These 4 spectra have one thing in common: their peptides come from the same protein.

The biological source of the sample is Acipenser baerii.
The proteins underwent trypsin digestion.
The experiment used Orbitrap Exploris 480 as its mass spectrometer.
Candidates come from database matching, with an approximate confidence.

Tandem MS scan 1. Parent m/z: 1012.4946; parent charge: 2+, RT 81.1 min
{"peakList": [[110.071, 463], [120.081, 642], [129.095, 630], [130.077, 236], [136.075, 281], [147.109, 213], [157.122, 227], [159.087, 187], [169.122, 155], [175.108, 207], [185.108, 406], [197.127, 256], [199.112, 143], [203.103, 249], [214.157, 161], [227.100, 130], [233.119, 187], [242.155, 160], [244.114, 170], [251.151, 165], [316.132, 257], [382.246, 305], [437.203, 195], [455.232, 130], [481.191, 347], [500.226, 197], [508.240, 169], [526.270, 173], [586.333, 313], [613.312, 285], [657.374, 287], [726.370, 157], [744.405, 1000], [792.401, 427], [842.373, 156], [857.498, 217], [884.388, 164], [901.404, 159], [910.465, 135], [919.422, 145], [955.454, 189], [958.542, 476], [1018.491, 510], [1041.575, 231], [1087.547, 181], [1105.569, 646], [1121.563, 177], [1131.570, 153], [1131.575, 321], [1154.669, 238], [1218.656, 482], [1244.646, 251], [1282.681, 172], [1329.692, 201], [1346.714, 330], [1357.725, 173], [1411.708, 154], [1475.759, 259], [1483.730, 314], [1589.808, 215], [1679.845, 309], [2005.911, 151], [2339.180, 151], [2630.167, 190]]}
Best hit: TTMTNEQLM(+15.99)TISAGFHLL 99%
Annotated peaks:
- Imm-H, 110.071
- Imm-F, 120.081
- a2, 175.108
- b2, 203.103
- HL internal, 251.151
- b3-H2O, 316.132
- y3, 382.246
- y5, 586.333
- y6, 657.374
- y7, 744.405
- y8, 857.498
- b8-H2O, 901.404
- b8, 919.422
- y9, 958.542
- y10-CH4SO, 1041.575
- y10, 1105.569
- y11, 1218.656
- y12-NH3, 1329.692
- y12, 1346.714
- y13, 1475.759
- y14, 1589.808

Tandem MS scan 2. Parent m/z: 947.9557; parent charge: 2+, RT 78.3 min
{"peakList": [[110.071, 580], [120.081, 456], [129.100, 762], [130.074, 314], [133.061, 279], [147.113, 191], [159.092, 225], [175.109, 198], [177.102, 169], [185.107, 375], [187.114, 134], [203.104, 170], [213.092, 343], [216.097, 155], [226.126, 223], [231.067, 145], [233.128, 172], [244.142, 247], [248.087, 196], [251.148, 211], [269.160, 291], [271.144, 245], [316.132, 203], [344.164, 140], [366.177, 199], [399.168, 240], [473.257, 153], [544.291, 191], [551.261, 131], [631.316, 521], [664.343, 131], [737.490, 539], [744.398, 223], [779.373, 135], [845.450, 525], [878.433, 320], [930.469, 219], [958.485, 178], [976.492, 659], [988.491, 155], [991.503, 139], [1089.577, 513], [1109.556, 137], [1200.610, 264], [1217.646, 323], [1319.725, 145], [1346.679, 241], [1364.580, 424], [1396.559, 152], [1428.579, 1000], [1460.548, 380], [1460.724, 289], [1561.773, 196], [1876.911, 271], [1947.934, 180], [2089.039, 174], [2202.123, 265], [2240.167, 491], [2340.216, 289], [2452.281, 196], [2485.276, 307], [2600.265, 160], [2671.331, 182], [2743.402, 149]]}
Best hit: TTMTNEQLMTISAGFHL 99%
Annotated peaks:
- Imm-H, 110.071
- Imm-F, 120.081
- a2, 175.109
- b2, 203.104
- SAG internal, 216.097
- y2-H2O, 251.148
- y2, 269.160
- b3-H2O, 316.132
- y4, 473.257
- y5, 544.291
- y6, 631.316
- y7, 744.398
- y8, 845.450
- y9-H2O, 958.485
- y9, 976.492
- y10, 1089.577
- y11-NH3, 1200.610
- y11, 1217.646
- y12, 1346.679
- y13, 1460.724
- y14, 1561.773

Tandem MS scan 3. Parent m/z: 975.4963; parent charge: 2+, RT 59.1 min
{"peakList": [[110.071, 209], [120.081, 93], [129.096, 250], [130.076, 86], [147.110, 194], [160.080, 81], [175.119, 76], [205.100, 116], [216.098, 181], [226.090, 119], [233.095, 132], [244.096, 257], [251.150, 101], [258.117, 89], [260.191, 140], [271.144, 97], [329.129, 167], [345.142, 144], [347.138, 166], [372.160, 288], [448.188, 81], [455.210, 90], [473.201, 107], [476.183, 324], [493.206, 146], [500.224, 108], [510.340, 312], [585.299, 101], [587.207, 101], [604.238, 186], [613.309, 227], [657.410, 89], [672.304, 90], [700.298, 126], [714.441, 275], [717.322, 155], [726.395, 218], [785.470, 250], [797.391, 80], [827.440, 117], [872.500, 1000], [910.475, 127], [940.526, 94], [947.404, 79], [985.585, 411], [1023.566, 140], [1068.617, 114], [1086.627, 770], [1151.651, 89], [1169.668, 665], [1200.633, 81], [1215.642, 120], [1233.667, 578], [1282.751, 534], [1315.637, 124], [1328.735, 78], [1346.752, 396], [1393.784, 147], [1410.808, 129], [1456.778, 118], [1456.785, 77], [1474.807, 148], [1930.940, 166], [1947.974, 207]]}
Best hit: MTNEQLM(+15.99)TISAGFHLLK 99%
Annotated peaks:
- Imm-H, 110.071
- Imm-F, 120.081
- y1, 147.110
- a2, 205.100
- TN internal, 216.098
- b2, 233.095
- HL internal, 251.150
- b3-H2O, 329.129
- TNE internal, 345.142
- b3, 347.138
- a4, 448.188
- TNEQ internal, 473.201
- b4, 476.183
- y4, 510.340
- b5-NH3, 587.207
- b5, 604.238
- y5, 657.410
- b6-NH3, 700.298
- b6, 717.322
- y7, 785.470
- y8, 872.500
- b8-H2O, 947.404
- y9, 985.585
- y10-H2O, 1068.617
- y10, 1086.627
- y11-CH4SO, 1169.668
- y11-H2O, 1215.642
- y11, 1233.667
- y12-CH4SO, 1282.751
- y12-H2O, 1328.735
- y12, 1346.752
- y13-CH4SO, 1410.808
- y13-H2O, 1456.785
- y13, 1474.807

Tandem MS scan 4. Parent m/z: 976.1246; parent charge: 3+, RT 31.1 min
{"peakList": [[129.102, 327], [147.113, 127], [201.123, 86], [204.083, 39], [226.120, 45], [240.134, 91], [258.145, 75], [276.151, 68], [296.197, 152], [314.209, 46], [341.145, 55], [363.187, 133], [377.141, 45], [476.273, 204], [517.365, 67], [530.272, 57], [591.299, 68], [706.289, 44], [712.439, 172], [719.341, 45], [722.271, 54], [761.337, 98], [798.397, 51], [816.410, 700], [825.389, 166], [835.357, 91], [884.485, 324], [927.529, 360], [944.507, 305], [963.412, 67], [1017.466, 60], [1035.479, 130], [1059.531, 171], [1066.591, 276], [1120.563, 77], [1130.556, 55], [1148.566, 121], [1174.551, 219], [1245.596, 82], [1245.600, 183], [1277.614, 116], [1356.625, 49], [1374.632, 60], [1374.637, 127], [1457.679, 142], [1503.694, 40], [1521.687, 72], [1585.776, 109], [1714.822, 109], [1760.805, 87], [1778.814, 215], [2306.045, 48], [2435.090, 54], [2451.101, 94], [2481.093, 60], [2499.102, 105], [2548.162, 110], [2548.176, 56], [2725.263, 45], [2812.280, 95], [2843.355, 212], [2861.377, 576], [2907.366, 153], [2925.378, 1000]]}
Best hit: LSIIERGDC(+47.98)IEKM(+15.99)EADDKPQDLSEK 90%
Annotated peaks:
- y1-H2O, 129.102
- y1, 147.113
- b2, 201.123
- PQ internal, 226.120
- y2-H2O, 258.145
- b3-H2O, 296.197
- b3, 314.209
- PQD internal, 341.145
- y3, 363.187
- y4, 476.273
- y9²⁺, 530.272
- y5, 591.299
- b6, 712.439
- y13²⁺, 761.337
- y7-H2O, 798.397
- y7, 816.410
- y14²⁺, 825.389
- b8, 884.485
- y8, 944.507
- b9-H2O, 1017.466
- b9, 1035.479
- y9, 1059.531
- a10, 1120.563
- b10-H2O, 1130.556
- b10, 1148.566
- y10, 1174.551
- y11, 1245.596
- b11, 1277.614
- y12-H2O, 1356.625
- y12, 1374.637
- y13-CH4SO, 1457.679
- y13, 1521.687
- y14-CH4SO, 1585.776
- y15-CH4SO, 1714.822
- y15-H2O, 1760.805
- y15, 1778.814
- b21, 2451.101

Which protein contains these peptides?
Serum albumin 2 (EOD39_11471, A0A662YVA5, Acipenser ruthenus).

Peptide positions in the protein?
LSIIERGDCIEKMEADDKPQDLSEK (345-369), TTMTNEQLMTISAGFHL (601-617), TTMTNEQLMTISAGFHLL (601-618), MTNEQLMTISAGFHLLK (603-619).

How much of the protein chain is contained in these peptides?
They account for 44 of the protein's 690 residues (6%).